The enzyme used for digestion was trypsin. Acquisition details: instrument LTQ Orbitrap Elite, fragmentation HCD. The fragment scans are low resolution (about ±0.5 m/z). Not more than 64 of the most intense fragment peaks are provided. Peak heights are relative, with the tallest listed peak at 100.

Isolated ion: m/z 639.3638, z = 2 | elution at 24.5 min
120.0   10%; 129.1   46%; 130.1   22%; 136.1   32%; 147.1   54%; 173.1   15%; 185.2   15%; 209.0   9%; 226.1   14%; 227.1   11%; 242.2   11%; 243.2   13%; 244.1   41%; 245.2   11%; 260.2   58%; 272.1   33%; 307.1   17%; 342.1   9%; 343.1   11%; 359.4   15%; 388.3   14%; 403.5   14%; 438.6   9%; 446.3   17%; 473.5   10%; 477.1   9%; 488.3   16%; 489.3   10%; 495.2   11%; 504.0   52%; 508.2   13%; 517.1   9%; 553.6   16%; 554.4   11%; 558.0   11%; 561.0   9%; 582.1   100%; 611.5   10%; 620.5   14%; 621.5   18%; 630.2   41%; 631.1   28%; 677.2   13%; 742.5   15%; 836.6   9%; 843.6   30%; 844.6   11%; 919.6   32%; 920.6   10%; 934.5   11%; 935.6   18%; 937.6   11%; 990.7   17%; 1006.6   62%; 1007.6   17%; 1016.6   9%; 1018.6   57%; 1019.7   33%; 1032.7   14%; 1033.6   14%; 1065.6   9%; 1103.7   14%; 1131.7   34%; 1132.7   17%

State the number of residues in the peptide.
Length: 11 residues.

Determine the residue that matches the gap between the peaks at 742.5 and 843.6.
The distance between the peaks is 101.1, which fits the residue mass of threonine (T), 101.0.

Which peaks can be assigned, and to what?
| m/z | ion |
|---|---|
| 147.1 | y1 |
| 260.2 | y2 |
| 359.4 | y3 |
| 742.5 | y6 |
| 843.6 | y7 |
| 1006.6 | y8 |
| 504.0 | y8^2+ |
| 553.6 | y9^2+ |
| 582.1 | y10^2+ |
| 173.1 | b2 |
| 272.1 | b3 |
| 919.6 | b8 |
| 1018.6 | b9 |
| 1131.7 | b10 |
| 129.1 | y1-H2O |
| 242.2 | y2-H2O |
| 243.2 | y2-NH3 |
| 611.5 | y5-NH3 |
| 244.1 | a3 |
| 1103.7 | a10 |
| 630.2 | precursor-H2O^2+ |
| 136.1 | imm Y |
| 844.6 | y7 13C |
| 920.6 | b8 13C |
| 1007.6 | y8 13C |
| 1019.7 | b9 13C |
| 1132.7 | b10 13C |

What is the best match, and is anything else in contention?
DGVYTNRIVLK
Estimated confidence: very high
Other contenders: none

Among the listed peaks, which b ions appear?
b2, b3, b8, b9 and b10.

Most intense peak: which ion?
The peak at m/z 582.1 is y10^2+: the last 10 residues (GVYTNRIVLK), charge 2+.

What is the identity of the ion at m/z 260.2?
m/z 260.2 is identified as y2, representing the last 2 residues (LK), charge 1+.